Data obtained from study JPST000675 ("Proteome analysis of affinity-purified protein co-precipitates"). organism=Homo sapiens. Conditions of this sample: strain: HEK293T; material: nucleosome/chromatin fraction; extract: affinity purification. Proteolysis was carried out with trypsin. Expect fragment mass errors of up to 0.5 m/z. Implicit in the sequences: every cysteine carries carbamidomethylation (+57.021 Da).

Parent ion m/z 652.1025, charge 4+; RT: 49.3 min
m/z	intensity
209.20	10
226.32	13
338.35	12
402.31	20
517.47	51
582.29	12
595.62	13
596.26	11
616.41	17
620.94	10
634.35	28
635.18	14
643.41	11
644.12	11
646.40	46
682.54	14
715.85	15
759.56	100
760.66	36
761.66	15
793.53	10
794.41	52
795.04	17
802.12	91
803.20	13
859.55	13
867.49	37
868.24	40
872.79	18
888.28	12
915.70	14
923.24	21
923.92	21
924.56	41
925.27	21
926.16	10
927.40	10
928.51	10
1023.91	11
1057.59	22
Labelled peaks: [(402.31, "y3 +VKR"), (517.47, "y4 +D"), (646.40, "y5 +E"), (759.56, "y6 +I"), (872.79, "y7 +L"), (923.24, "y16++"), (682.54, "y18+++ +TV"), (715.85, "y19+++ +V"), (226.32, "b2 +KP"), (802.12, "b15++"), (867.49, "b16++ +M"), (923.92, "b17++ +L"), (209.20, "b2-NH3"), (794.41, "y13++ or y21+++"), (760.66, "y6 isotope")]
Proposed peptide: KPHVVTVAGENRDAQMLIEDVKR (prob. 99%)
Theoretical neutral mass: 2604.3806 Da
Error: +0.1 ppm
Backbone bonds with an ion: 10 of 22
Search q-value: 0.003
Protein: Transcription elongation factor SPT6 (SUPT6H, Q7KZ85)
Taxon: Homo sapiens